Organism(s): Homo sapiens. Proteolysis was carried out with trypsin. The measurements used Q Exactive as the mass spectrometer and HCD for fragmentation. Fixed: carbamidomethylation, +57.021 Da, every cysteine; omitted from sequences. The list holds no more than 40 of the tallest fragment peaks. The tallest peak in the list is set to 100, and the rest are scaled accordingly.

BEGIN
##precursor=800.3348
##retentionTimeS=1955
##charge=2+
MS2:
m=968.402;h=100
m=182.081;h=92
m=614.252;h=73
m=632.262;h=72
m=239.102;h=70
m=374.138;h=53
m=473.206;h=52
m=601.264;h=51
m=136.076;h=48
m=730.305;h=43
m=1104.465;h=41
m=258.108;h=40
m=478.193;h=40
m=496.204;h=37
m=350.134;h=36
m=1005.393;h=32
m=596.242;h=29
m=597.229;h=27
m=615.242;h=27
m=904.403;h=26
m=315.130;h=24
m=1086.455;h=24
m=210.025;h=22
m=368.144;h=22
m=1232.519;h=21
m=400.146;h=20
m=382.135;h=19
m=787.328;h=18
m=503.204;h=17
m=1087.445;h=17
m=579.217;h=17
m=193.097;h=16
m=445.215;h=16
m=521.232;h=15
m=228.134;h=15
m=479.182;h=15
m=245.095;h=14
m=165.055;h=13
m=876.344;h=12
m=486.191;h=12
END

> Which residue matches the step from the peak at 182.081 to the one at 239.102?
The gap equals 57.021 and corresponds to glycine (G), which has a residue mass of 57.021.

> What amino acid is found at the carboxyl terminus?
Tyrosine (Y)

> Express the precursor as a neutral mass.
By the relation M = (m/z − 1.00728) × 2, M is 1598.655 Da.

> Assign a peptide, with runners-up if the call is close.
QGSGSSQPM(ox)EVQEGY (prob. 0.95)

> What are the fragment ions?
- 182.081: y1
- 239.102: y2
- 368.144: y3
- 496.204: y4
- 968.402: y8
- 632.262: b7
- 876.344: b9
- 1005.393: b10
- 1104.465: b11
- 1232.519: b12
- 350.134: y3-H2O
- 478.193: y4-H2O
- 479.182: y4-NH3
- 904.403: y8-CH4SO
- 400.146: b5-NH3
- 486.191: b6-H2O
- 614.252: b7-H2O
- 615.242: b7-NH3
- 1086.455: b11-H2O
- 228.134: int. VQ
- 245.095: int. PM(ox)
- 258.108: int. QE
- 315.130: int. QEG
- 374.138: int. PM(ox)E
- 473.206: int. PM(ox)EV
- 601.264: int. PM(ox)EVQ
- 730.305: int. PM(ox)EVQE
- 136.076: immonium Y

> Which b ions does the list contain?
b7, b9, b10, b11 and b12.